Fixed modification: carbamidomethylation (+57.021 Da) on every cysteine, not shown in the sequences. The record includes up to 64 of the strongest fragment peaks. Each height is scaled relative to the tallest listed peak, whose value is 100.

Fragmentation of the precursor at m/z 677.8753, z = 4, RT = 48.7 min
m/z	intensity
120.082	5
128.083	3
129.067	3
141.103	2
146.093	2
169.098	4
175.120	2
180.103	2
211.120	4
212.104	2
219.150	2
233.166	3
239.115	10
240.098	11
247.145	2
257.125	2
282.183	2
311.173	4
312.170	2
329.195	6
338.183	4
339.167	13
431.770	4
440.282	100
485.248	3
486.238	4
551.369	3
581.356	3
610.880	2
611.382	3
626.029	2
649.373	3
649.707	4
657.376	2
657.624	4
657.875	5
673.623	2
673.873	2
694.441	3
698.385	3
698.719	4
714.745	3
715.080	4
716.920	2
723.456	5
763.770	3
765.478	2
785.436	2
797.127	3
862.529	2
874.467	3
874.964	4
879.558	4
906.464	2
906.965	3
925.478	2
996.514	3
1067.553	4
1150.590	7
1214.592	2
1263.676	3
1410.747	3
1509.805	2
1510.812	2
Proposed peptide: QQVFIM[+15.9949]AATNRPDIIDPAILRPGR
ID confidence: very likely, 90%
Modifications: oxidation on M6 | Chemical formula: C119H198N36O34S | Calculated mass: 2707.4592 Da | From protein: Nuclear valosin-containing protein-like (NVL, O15381) | Residues whose order the peaks leave open: V3-I5, A7-R11, P12-D13, I14-D16, P17-R21, P22-G23
Fragment ions: {"Imm-F": 120.082, "internal PA-CO": 141.103, "internal PA": 169.098, "y1": 175.120, "internal VF-CO": 219.150, "b2-H2O": 239.115, "b2-NH3": 240.098, "internal VF": 247.145, "b2": 257.125, "internal PAI": 282.183, "y3-NH3": 312.170, "y3": 329.195, "b3-H2O": 338.183, "b3-NH3": 339.167, "y8-NH3++": 431.770, "y8++": 440.282, "b4-H2O": 485.248, "b4-NH3": 486.238, "internal PAILR": 551.369, "y5-NH3": 581.356, "y11++": 610.880, "y11++ 13C": 611.382, "y18+++": 649.373, "y18+++ 13C": 649.707, "prec-NH3++++": 673.623, "prec-NH3++++ 13C": 673.873, "y6-NH3": 694.441, "y19+++": 698.385, "y19+++ 13C": 698.719, "y13++": 716.920, "y7-NH3": 765.478, "y8-NH3": 862.529, "y8": 879.558, "b16-H2O++": 906.464, "b16-H2O++ 13C": 906.965}

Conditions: The sample originates from Homo sapiens. Proteins were subjected to digestion with trypsin. Precursors were fragmented using HCD.